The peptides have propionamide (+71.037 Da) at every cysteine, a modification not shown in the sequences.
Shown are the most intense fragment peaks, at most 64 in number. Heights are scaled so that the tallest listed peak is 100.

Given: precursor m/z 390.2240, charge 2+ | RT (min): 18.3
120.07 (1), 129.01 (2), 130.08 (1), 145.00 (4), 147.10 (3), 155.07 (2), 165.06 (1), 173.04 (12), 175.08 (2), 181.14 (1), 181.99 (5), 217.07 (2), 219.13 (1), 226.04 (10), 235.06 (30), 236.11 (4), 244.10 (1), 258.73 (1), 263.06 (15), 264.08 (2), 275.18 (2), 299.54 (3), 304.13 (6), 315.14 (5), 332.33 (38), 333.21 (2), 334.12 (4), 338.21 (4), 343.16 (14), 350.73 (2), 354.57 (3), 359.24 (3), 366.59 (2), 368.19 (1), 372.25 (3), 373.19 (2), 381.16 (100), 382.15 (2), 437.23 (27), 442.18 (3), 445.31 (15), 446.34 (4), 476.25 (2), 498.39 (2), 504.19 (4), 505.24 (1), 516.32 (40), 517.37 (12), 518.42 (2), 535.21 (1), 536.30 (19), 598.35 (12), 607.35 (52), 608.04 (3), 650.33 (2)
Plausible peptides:
- ATAVVRY (high, 99%)
Elemental formula: C35H58N10O10 | Calculated monoisotopic mass: 778.4337 Da | Mass error: -0.4 ppm | Bond coverage: 5 of 6 | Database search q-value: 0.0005 | Measured neutral mass: 778.433 Da
Fragment matches:
381.16	prec-H2O++
607.35	y5
437.23	y3
536.30	y4
343.16	b4
173.04	b2
598.35	b6
226.04	b3-H2O
304.13	y5++
315.14	a4
181.99	y1
338.21	y2
145.00	a2
442.18	b5

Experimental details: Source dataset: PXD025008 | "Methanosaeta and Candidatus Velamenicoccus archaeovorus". Conditions of this sample: run type: fraction series; organism: Methanosaeta and Candidatus Velamenicoccus archaeovorus (enrichment culture); material: cells; medium: methanogenic medium with limonene as carbon source; extract: 10 000 S pellet (10kS cells); fraction: gel slice 10. Protease used: trypsin. Spectra were acquired by CID fragmentation; the instrument was LTQ Orbitrap Velos. Fragment masses are of low resolution, good to about 0.5 m/z.